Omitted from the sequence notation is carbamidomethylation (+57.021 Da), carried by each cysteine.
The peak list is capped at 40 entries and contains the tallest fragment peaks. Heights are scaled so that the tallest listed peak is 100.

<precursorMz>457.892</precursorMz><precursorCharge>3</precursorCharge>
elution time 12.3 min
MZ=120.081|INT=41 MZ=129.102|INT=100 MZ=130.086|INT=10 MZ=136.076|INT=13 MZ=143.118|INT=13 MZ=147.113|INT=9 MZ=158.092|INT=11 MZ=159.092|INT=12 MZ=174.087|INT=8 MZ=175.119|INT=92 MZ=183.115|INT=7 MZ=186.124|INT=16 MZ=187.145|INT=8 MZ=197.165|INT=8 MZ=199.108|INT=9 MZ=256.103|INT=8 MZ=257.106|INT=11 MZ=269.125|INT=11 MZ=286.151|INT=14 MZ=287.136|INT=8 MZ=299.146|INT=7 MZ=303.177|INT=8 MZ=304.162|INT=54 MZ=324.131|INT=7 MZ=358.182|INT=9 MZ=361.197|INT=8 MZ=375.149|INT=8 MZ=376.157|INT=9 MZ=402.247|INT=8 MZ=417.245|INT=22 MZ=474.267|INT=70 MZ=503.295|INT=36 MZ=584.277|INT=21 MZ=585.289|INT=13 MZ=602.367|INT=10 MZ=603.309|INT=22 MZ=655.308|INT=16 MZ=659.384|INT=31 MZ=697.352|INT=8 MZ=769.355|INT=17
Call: NSRPEANEGLER [99%]
Mods: none
Matched intensity: 46%
Backbone bonds with an ion: 8 of 11
Species: Gallus gallus
Precursor neutral mass: 1370.654 Da
Fragment ions: 158.092 (y1-NH3), 174.087 (a2), 175.119 (y1), 286.151 (y2-H2O), 287.136 (y2-NH3), 304.162 (y2), 358.182 (b3), 417.245 (y3), 474.267 (y4), 584.277 (b5), 603.309 (y5), 655.308 (b6), 769.355 (b7)

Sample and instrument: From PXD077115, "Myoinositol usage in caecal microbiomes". Derived from Gallus gallus. The sample: material: enrichment culture cell pellet from caecal digesta; treatment: 13C-labelled myo-inositol, 1 mM; dose: 1 mM; time: 8 hour incubation; medium: anaerobic minimal medium, 39 °C. Proteins were cut into peptides with trypsin. Run on Q Exactive HF, fragmented with HCD.